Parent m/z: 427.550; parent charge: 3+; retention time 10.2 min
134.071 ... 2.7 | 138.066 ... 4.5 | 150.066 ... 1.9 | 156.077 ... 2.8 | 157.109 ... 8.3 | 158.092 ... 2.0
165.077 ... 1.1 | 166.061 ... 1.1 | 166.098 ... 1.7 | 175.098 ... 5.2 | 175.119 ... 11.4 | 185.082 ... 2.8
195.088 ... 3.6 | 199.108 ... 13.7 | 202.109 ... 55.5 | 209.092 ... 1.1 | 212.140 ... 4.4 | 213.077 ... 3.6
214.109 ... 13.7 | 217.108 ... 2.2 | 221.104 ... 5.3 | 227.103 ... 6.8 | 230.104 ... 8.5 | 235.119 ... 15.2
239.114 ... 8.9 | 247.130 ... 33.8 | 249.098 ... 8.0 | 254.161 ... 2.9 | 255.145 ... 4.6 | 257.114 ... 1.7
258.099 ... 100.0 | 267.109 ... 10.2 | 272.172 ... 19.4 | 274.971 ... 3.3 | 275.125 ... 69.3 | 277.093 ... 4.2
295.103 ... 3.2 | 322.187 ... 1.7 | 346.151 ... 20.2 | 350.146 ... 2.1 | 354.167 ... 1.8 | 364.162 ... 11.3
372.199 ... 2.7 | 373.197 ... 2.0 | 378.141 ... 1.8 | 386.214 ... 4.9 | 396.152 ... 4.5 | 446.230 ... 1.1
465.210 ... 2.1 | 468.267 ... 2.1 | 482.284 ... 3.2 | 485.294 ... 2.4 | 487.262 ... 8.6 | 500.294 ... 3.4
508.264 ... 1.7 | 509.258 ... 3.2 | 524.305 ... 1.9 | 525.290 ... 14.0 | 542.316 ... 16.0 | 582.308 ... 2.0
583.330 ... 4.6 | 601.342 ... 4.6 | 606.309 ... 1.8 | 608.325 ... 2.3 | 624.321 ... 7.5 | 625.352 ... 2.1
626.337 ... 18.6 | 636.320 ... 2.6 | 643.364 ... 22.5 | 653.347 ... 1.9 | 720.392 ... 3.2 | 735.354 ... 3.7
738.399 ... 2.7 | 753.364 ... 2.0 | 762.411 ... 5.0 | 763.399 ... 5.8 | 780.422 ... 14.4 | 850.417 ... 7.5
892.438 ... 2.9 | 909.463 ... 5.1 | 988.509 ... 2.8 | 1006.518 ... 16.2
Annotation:
- 175.12: y1 +R
- 272.17: y2 +P
- 485.29: y4 +GR
- 542.32: y5 +G
- 643.36: y6 +T
- 322.19: y6++
- 780.42: y7 +H
- 909.46: y8 +E
- 1006.52: y9 +P
- 275.13: b2 +HH
- 138.07: b2++
- 157.11: y1-H2O
- 158.09: y1-NH3
- 254.16: y2-H2O
- 255.15: y2-NH3
- 468.27: y4-NH3
- 525.29: y5-NH3
- 625.35: y6-H2O
- 626.34: y6-NH3
- 762.41: y7-H2O
- 763.40: y7-NH3
- 892.44: y8-NH3
- 446.23: y8-H2O++
- 988.51: y9-H2O
- 257.11: b2-H2O
- 354.17: b3-H2O
- 247.13: a2
- 346.15: int. HPE-H2O
- 364.16: int. HPE
- 372.20: int. TGGR
- 465.21: int. PEHT
Best hit: HHPEHTGGRPR
Estimated confidence: 99%
Alternatives: none found
Mods: none | Chemical formula: C53H81N23O15 | Share of listed intensity explained: 47% | Bonds covered: 8 of 10 | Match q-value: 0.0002 | Organism: Equus caballus | Precursor neutral mass: 1279.628 Da

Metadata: In terms of species, the sample is from Equus caballus. Synovial fluid treated with hyaluronidase, low-abundance proteins enriched with ProteoMiner beads, on-bead trypsin digestion with RapiGest; nano-LC C18 2 h gradient, Q Exactive HF positive DDA top12 HCD; Progenesis QI label-free quantification. Sample conditions: material: synovial fluid; health: osteochondrosis; extract: ProteoMiner low-abundance protein enrichment, on-bead tryptic digest. The peptides result from digestion with trypsin.